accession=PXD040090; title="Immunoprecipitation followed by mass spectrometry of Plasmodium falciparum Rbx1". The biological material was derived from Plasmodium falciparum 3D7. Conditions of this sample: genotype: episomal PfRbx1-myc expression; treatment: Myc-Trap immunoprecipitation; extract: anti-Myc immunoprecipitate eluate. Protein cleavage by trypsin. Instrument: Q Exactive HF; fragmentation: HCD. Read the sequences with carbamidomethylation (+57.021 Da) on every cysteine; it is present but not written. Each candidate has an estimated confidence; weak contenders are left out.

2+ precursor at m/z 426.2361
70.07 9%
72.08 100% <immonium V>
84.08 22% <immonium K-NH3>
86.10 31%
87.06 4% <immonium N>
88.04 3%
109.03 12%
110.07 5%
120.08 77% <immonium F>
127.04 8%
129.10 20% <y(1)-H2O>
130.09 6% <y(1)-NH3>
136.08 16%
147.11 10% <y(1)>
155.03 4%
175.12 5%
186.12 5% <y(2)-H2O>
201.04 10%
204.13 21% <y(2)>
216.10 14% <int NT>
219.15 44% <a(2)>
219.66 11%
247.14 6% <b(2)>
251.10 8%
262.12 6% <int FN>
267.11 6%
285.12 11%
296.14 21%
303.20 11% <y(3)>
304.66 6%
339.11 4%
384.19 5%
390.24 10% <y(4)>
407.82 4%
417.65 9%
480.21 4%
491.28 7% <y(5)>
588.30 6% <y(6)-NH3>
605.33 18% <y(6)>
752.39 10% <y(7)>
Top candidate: VFNTSVGK 0.99
Modifications: none
Elemental formula: C38H62N10O12
Monoisotopic mass: 850.4549 Da
Explained intensity: 67%
Backbone bonds with an ion: 7 of 7
From protein: Choline/ethanolaminephosphotransferase, putative (PF3D7_0628300.1, C6KTB9)
Species: Plasmodium falciparum
Order not fixed by the main ion series: none